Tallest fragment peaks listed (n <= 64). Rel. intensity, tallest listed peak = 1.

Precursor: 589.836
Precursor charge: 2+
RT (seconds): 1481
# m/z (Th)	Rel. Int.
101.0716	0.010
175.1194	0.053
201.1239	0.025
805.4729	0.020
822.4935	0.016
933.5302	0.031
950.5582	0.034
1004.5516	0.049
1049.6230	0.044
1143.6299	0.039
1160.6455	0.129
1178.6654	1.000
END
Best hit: EVQSYIRKR
Posterior probability: 99%
Lower-ranked matches: none
Modifications: none | Calculated mass: 1177.6568 Da | Matched intensity: 88% | Cleavages seen: 4 of 8 | Protein: Kinectin (KTN1, Q86UP2) | Position in protein: 499-507 | Taxon: Homo sapiens | Measured neutral mass: 1177.657 Da | Order not shown by the fragments: S4-K8
Annotation: 101.0716: immonium Q, 175.1194: y1, 201.1239: a2, 805.4729: y6-NH3, 822.4935: y6, 933.5302: y7-NH3, 950.5582: y7, 1004.5516: b8, 1049.6230: y8, 1178.6654: p

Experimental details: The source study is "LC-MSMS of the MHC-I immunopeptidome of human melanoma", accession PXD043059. Sample from Homo sapiens. Sample conditions: extract: MHC class I immunoprecipitated peptides. The analysis was done without digesting the sample with a protease. Instrument of acquisition: orbitrap.